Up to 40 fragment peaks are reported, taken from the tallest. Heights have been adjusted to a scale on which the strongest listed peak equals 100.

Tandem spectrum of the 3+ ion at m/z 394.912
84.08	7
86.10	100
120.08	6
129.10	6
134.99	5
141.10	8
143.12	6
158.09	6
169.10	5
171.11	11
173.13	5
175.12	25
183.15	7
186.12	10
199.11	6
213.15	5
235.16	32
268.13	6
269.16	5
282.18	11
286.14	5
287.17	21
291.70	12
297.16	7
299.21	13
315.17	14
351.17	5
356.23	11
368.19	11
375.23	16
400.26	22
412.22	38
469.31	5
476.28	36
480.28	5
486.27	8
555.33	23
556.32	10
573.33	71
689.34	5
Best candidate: [Carbamidomethyl]-IKTPIPTSLR
Match confidence: moderate
Close rivals: IK[Carbamidomethyl]TPIPTSLR (very weak)
The doubt is over which residue is modified.
Precursor neutral mass: 1181.714 Da
Fragment assignments for the leading candidate:
84.08	7 immonium K-NH3
86.10	100 immonium L/I
120.08	6 n/a
129.10	6 n/a
134.99	5 n/a
141.10	8 b(2)-H2O++
143.12	6 a(1)
158.09	6 y(1)-NH3
169.10	5 n/a
171.11	11 b(1)
173.13	5 n/a
175.12	25 y(1)
183.15	7 n/a
186.12	10 n/a
199.11	6 int. TP
213.15	5 n/a
235.16	32 n/a
268.13	6 int. PTS-H2O
269.16	5 n/a
282.18	11 b(2)-NH3
286.14	5 int. PTS
287.17	21 y(5)++
291.70	12 n/a
297.16	7 n/a
299.21	13 b(2)
315.17	14 n/a
351.17	5 n/a
356.23	11 n/a
368.19	11 n/a
375.23	16 y(3)
400.26	22 b(3)
412.22	38 n/a
469.31	5 n/a
476.28	36 y(4)
480.28	5 b(4)-NH3
486.27	8 n/a
555.33	23 y(5)-H2O
556.32	10 n/a
573.33	71 y(5)
689.34	5 n/a

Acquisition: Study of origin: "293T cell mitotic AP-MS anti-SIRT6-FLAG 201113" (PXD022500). The sample is from Homo sapiens. The enzyme used for digestion was trypsin. Tandem mass spectra were obtained on Q Exactive HF by means of HCD fragmentation.